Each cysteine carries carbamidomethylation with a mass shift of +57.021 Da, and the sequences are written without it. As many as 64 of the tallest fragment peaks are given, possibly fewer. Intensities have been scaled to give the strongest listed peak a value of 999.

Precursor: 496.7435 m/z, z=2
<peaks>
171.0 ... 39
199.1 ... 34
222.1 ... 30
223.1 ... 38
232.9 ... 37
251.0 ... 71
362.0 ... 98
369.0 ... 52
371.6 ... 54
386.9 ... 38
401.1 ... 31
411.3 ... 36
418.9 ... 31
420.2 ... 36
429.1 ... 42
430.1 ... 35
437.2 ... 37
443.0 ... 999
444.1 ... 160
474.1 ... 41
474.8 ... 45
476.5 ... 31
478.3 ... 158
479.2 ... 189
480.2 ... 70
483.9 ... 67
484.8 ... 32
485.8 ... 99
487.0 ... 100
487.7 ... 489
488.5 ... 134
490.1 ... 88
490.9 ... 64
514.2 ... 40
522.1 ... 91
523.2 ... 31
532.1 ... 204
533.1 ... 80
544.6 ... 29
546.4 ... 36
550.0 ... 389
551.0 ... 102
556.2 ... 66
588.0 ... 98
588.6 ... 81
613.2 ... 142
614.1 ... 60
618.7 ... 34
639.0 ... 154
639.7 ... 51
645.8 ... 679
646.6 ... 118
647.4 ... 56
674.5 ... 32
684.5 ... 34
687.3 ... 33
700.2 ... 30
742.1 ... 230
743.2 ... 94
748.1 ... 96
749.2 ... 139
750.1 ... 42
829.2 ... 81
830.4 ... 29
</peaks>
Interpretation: YSEGLPGNR
Match probability: 0.99
Molecular formula: C42H65N13O15 | Precursor error: +0.1 ppm | Organism: Ceratopteris richardii | Measured neutral mass: 991.472 Da
Peak annotations:
- b2-H2O, 232.9
- b2, 251.0
- b3-H2O, 362.0
- b4-H2O, 418.9
- y4, 443.0
- y4 13C, 444.1
- parent-H2O^2, 487.7
- a5, 522.1
- b5-H2O, 532.1
- b5-H2O 13C, 533.1
- b5, 550.0
- b5 13C, 551.0
- y5, 556.2
- y6, 613.2
- y6 13C, 614.1
- y7, 742.1
- y7 13C, 743.2
- y8, 829.2
- y8 13C, 830.4

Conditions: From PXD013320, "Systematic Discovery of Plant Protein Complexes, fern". The biological material was derived from Ceratopteris richardii. Sample conditions: run type: fraction series; material: frond extract; extract: native extract, size exclusion chromatography. The proteins had been digested by trypsin. Instrument = Orbitrap Fusion. The fragment scans are low resolution (about ±0.5 m/z).